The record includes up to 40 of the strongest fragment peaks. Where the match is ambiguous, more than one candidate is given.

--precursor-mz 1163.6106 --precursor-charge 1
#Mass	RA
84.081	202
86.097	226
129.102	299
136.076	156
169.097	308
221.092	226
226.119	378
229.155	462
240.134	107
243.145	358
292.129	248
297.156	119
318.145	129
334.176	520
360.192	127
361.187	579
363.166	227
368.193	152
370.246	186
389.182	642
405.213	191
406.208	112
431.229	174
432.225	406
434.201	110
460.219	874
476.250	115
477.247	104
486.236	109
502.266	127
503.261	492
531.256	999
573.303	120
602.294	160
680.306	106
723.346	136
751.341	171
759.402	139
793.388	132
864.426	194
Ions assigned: {"y2 +PL": 229.155, "y8": 759.402, "b2 +GY": 221.092, "b3 +L": 334.176, "b4 +A": 405.213, "b5 +P": 502.266, "b6 +A": 573.303, "b8 +GY": 793.388, "b9 +A": 864.426, "int(PAG)": 226.119, "int(APA)": 240.134, "int(AGY)": 292.129, "int(APAG)": 297.156, "int(AGYA)": 363.166, "int(PAGY)": 389.182, "int(PAGYA)": 460.219, "int(PAGYAA)": 531.256, "imm L/I": 86.097, "imm Y": 136.076}
Peptide call: GYLAPAGYAAPL (0.99)
Modified residues: none; Molecular formula: C56H82N12O15; Monoisotopic mass: 1162.6023 Da; Intensity explained: 57%; Bonds covered: 8 of 11; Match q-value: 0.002; Order not shown by the fragments: G1-Y2, G7-Y8, P11-L12

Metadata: Taxonomy: Hermetia illucens. The sample: material: whole larvae; time: fifth-instar larvae, 24 h after challenge; treatment: untreated control; extract: 8 M urea lysate, ultrafiltration filtrate (peptides). Keep in mind that nobody digested this sample with a protease before measuring it. Instrument = Q Exactive HF-X; fragmentation = HCD.